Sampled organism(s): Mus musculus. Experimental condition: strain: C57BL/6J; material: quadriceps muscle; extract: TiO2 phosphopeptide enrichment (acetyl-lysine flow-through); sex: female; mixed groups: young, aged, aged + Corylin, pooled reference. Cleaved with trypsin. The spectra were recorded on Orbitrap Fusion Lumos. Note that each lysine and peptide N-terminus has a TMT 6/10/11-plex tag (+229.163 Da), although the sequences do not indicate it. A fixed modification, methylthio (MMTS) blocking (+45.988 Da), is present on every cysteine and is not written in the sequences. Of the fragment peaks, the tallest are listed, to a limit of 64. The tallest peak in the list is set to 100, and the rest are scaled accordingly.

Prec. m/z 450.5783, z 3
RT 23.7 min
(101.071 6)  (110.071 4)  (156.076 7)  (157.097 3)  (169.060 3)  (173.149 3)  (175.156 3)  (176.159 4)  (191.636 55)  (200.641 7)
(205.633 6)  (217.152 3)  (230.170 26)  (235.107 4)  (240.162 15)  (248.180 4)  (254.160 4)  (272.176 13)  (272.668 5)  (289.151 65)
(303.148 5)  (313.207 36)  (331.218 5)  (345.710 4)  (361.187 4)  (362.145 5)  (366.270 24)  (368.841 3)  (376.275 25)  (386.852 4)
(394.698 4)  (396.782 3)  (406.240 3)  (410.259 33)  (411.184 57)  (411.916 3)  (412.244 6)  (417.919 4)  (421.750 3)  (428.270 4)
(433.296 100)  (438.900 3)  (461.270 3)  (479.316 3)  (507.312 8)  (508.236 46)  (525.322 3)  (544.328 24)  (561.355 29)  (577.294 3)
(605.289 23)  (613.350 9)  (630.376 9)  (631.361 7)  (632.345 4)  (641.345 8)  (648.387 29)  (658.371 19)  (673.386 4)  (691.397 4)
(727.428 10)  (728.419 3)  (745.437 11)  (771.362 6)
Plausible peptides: {"T(+79.97)PPPSQGK": "99%"}
Modified residues: phosphorylation on T1; Molecular formula: C51[13C]8H99N12[15N]2O19P; Cleavages seen: 7 of 7; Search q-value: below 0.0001; Species: Mus musculus; Measured neutral mass: 1348.713 Da
Peak identities: y1 (376.275) | y2 (433.296) | y2++ (217.152) | y3 (561.355) | y4 (648.387) | y5 (745.437) | y6++ (421.750) | b1 (411.184) | b2 (508.236) | b3 (605.289) | y3-NH3 (544.328) | y3-NH3++ (272.668) | y4-H2O (630.376) | y4-NH3 (631.361) | y5-H2O (727.428) | y5-NH3 (728.419) | y7-H2O++ (461.270) | b2-H3PO4 (410.259) | b3-H3PO4 (507.312) | b5-H3PO4 (691.397) | b5-H2O (771.362) | a3 (577.294) | parent-H3PO4+++ (417.919) | imm Q (101.071) | cleaved tag (230.170)